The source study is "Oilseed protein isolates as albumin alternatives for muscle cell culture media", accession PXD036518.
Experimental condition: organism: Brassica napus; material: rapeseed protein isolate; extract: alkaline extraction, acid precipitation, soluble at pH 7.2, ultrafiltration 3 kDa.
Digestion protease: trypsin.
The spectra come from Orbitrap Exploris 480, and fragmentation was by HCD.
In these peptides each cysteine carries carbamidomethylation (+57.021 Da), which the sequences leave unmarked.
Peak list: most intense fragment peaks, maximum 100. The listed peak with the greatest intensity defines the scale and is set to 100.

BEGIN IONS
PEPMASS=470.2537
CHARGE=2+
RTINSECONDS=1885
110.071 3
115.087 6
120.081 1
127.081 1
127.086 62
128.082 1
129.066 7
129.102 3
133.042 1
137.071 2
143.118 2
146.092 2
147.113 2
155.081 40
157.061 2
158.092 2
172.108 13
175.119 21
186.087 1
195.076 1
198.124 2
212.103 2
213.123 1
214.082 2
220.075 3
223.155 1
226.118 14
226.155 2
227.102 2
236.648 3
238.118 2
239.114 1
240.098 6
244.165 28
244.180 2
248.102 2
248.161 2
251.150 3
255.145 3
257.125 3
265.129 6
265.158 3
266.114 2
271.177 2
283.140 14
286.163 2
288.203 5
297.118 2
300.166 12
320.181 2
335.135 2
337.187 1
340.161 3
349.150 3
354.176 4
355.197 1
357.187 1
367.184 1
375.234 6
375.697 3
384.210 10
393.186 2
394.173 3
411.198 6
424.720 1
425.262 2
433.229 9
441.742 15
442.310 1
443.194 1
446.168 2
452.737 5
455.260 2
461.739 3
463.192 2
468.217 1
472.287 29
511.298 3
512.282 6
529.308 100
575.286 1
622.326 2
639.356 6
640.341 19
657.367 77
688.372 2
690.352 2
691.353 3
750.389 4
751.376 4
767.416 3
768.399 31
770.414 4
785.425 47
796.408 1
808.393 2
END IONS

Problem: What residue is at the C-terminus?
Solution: Arginine [R].

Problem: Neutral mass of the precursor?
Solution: M = (m/z − 1.00728) × 2 = 938.493 Da.

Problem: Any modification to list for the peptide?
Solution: No, nothing to report.

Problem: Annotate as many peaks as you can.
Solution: y5 529.308 | y6 657.367 | a2 127.086 | y7 785.425 | b2 155.081 | y7-NH3 768.399 | y4 472.287 | y1 175.119 | y6-NH3 640.341 | y8++ 441.742 | b3 283.140 | internal-PQ 226.118 | y7-H2O++ 384.210 | y8-NH3++ 433.229 | y3 375.234 | y6-H2O 639.356 | b3-H2O 265.129 | y5-NH3 512.282 | b4 411.198 | y2 288.203 | internal-PQQ 354.176 | y7-H2O 767.416 | a3 255.145 | y5++ 265.158 | internal-QQ 257.125 | y4++ 236.648 | y5-H2O 511.298 | precursor-NH3++ 461.739 | b4-NH3 394.173 | y1-NH3 158.092 | y2-NH3 271.177 | b2-H2O 137.071 | y4-NH3 455.260 | b4-H2O 393.186 | internal-PQ-CO 198.124 | y6-H2O++ 320.181 | b3-NH3 266.114 | internal-GPSL 355.197 | b5 468.217 | internal-QG 186.087

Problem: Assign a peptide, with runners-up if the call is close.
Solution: GPQQGPSLR (confident)

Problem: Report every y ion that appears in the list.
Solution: y1, y2, y3, y4, y5, y6, y7 and y8.

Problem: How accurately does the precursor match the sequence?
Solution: The calculated value is m/z 470.2540, and the resulting error is -0.6 ppm.

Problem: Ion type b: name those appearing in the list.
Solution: b2, b3, b4 and b5.

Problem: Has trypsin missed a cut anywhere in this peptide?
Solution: Zero.